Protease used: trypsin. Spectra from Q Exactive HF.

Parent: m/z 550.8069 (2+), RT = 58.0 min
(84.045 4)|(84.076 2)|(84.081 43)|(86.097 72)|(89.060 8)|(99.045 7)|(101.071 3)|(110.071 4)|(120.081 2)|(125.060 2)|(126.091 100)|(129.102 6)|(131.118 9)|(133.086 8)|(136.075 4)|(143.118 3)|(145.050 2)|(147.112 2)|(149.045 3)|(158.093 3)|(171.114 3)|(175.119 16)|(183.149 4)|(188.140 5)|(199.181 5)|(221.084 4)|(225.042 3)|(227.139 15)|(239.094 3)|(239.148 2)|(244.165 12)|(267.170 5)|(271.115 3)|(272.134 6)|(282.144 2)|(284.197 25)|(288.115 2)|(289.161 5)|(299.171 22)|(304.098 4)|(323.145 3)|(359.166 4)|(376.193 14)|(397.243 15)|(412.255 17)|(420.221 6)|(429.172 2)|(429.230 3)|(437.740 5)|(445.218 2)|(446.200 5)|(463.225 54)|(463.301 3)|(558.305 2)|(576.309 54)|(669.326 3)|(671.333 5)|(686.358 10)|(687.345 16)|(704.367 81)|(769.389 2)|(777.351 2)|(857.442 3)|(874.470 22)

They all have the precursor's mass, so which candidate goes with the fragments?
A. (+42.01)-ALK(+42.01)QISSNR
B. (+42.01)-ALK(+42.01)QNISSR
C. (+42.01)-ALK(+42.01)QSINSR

Pick A, (+42.01)-ALK(+42.01)QISSNR. Matched b and y ion counts: 10 for A, 7 for B and 8 for C.

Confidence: very high, 99%
Peak identities: 84.045 (imm. Q-NH3); 86.097 (imm. L/I); 101.071 (imm. Q); 126.091 (imm. K(ac)-NH3); 143.118 (imm. K(ac)); 158.093 (y1-NH3); 175.119 (y1); 227.139 (b2); 272.134 (y2-NH3); 284.197 (internal-LK(+42.01)); 289.161 (y2); 299.171 (internal-K(+42.01)Q); 359.166 (y3-NH3); 376.193 (y3); 397.243 (b3); 412.255 (internal-LK(+42.01)Q); 429.230 (y7-NH3++); 437.740 (y7++); 445.218 (y4-H2O); 446.200 (y4-NH3); 463.225 (y4); 576.309 (y5); 686.358 (y6-H2O); 687.345 (y6-NH3); 704.367 (y6); 857.442 (y7-NH3); 874.470 (y7)